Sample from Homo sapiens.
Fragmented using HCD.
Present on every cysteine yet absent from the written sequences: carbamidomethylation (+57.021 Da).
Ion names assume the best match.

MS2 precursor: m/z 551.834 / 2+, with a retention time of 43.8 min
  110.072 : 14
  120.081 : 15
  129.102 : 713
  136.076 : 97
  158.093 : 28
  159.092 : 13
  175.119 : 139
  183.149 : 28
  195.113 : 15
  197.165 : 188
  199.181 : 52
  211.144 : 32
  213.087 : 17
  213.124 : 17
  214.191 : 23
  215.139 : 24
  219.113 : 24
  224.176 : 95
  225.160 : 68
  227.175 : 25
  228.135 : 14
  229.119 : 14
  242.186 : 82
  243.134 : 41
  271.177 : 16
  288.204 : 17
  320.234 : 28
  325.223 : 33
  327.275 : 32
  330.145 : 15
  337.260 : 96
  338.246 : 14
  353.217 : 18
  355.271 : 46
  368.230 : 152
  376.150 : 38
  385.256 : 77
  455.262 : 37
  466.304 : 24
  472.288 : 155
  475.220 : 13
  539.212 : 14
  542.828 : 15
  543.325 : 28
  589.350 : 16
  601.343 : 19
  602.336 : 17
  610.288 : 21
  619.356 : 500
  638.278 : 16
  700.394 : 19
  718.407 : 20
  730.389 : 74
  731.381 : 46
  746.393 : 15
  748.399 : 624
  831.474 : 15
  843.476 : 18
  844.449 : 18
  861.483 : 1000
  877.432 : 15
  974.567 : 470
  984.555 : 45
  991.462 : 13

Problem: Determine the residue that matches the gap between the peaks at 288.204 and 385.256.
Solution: The two peaks differ by 97.052; this matches proline (P), residue mass 97.053.

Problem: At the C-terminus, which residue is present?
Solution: That is arginine (R).

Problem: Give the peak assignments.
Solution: y1 175.12; y2 288.20; y3 385.26; y4 472.29; y5 619.36; y6 748.40; y7 861.48; y8 974.57; b2 242.19; b3 355.27; b6 718.41; y1-NH3 158.09; y2-NH3 271.18; y3-NH3 368.23; y4-NH3 455.26; y4-NH3²⁺ 228.14; y5-H2O 601.34; y6-H2O 730.39; y7-H2O 843.48; y7-NH3 844.45; b2-H2O 224.18; b2-NH3 225.16; b3-H2O 337.26; b3-NH3 338.25; b4-H2O 466.30; a2 214.19; a3 327.28; precursor-H2O²⁺ 542.83; precursor-NH3²⁺ 543.33; int. PL-CO 183.15; int. LI-CO 199.18; int. PL 211.14; int. IE-CO 215.14; int. LI 227.18; int. IE 243.13; immonium F 120.08

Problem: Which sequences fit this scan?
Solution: KLIEFSPLR (confidence 99%)

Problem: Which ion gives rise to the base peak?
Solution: Peak at m/z 861.483, assigned y7: the last 7 residues (IEFSPLR), charge 1+.

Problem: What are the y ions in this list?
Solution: y1, y2, y3, y4, y5, y6, y7 and y8.

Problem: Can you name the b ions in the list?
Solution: b2, b3 and b6.

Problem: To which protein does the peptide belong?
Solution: N-acetylgalactosamine kinase (GALK2, Q01415), residues 203 to 211.